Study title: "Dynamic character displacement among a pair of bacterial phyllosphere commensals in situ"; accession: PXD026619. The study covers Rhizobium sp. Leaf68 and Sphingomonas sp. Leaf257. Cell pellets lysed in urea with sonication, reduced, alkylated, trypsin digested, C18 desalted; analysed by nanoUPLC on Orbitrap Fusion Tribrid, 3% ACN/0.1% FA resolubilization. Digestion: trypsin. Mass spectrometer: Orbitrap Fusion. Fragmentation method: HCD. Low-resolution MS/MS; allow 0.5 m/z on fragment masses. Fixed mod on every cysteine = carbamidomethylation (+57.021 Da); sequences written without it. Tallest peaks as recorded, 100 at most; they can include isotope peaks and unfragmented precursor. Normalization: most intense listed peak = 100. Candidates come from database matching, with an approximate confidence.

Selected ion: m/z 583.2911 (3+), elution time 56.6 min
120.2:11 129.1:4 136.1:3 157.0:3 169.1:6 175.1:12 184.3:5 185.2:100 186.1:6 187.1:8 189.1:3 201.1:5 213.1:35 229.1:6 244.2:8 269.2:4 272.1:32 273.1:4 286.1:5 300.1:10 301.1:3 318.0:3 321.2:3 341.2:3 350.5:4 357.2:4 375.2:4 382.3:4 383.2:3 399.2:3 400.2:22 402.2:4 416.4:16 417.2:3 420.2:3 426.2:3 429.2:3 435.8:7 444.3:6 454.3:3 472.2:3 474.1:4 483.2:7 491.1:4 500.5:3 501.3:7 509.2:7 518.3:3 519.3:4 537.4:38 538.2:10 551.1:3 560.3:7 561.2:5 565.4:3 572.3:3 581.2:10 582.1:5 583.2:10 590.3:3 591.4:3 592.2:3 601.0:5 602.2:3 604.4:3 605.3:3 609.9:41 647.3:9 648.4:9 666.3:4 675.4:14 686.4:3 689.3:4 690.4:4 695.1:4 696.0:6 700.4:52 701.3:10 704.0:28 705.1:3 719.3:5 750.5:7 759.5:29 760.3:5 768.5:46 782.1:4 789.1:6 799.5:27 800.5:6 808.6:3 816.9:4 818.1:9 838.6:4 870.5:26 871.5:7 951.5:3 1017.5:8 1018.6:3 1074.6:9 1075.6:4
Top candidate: LVEGMGSGFAVYHQPR (almost certain, 99%)
Modified residues: none; Formula: C78H118N22O22S; Precursor mass error: +0.2 ppm; Matched intensity: 64%; Backbone bonds with an ion: 15 of 15; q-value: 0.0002; Precursor neutral mass: 1746.851 Da; Residues the ladder does not order: none
Marked peaks: [(185.2, "a2"), (700.4, "y5"), (768.5, "y14²⁺"), (609.9, "y11²⁺"), (537.4, "y4"), (213.1, "b2"), (272.1, "y2"), (759.5, "y14-H2O²⁺"), (704.0, "y13²⁺"), (799.5, "y6"), (870.5, "y7"), (400.2, "y3"), (675.4, "y12²⁺"), (175.1, "y1"), (120.2, "F immonium"), (538.2, "y4 M+1"), (701.3, "y5 M+1"), (581.2, "y10²⁺"), (818.1, "y15²⁺"), (1074.6, "y9"), (1017.5, "y8"), (871.5, "y7 M+1"), (800.5, "y6 M+1"), (519.3, "y4-H2O"), (1075.6, "y9 M+1"), (399.2, "b4"), (136.1, "Y immonium"), (1018.6, "y8 M+1")]